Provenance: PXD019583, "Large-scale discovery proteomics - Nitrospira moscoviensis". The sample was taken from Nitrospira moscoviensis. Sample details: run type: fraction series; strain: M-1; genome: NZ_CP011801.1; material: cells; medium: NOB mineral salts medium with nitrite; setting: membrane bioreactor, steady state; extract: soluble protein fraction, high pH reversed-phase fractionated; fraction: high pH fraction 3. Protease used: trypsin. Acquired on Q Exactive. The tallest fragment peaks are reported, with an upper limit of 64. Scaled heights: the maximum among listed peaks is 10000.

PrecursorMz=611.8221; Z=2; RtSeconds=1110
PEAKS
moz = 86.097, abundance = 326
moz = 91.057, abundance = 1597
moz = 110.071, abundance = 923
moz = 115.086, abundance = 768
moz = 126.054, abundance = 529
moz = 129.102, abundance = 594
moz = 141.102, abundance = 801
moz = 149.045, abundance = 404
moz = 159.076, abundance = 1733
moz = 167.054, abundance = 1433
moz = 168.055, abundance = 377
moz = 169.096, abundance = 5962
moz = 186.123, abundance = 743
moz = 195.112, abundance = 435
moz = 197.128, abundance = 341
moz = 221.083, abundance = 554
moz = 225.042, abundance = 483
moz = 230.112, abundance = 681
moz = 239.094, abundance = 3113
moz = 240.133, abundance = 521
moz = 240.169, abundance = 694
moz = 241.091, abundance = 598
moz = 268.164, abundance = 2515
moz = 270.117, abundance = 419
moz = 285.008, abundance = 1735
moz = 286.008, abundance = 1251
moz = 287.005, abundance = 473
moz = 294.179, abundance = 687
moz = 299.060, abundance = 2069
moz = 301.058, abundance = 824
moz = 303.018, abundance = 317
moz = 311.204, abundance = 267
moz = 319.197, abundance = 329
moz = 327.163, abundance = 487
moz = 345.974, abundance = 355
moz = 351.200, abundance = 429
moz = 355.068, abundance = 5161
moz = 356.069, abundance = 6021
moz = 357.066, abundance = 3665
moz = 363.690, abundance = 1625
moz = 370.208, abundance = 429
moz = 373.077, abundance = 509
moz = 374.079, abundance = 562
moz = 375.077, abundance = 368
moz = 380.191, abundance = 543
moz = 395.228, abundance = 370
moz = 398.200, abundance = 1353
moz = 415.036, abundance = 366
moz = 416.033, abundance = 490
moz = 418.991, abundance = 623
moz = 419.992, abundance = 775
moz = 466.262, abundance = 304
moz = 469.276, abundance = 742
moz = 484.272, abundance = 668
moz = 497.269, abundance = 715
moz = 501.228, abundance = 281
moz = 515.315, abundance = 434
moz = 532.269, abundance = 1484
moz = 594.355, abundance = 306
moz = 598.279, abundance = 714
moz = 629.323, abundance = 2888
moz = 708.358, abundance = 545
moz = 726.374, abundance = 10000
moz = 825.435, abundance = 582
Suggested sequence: TGAPAVPPPSGSGK (confidence 99%)
Modifications: none | Elemental formula: C53H87N15O18 | Theoretical neutral mass: 1221.6354 Da | Share of listed intensity explained: 37% | Bond coverage: 7 of 13 | From protein: Large ribosomal subunit protein bL17 (rplQ, A0A0K2GAN0) | Precursor neutral mass: 1221.630 Da
Labelled peaks: 726.37 is y8, 629.32 is y7, 268.16 is internal PAV, 159.08 is b2, 363.69 is y8 2+, 532.27 is y6, 398.20 is b5, 186.12 is y2-H2O, 469.28 is a6, 497.27 is b6, 294.18 is internal VPP, 230.11 is b3, 129.10 is y1-H2O, 825.44 is y9, 708.36 is y8-H2O, 380.19 is b5-H2O, 240.13 is internal APA, 327.16 is b4, 370.21 is a5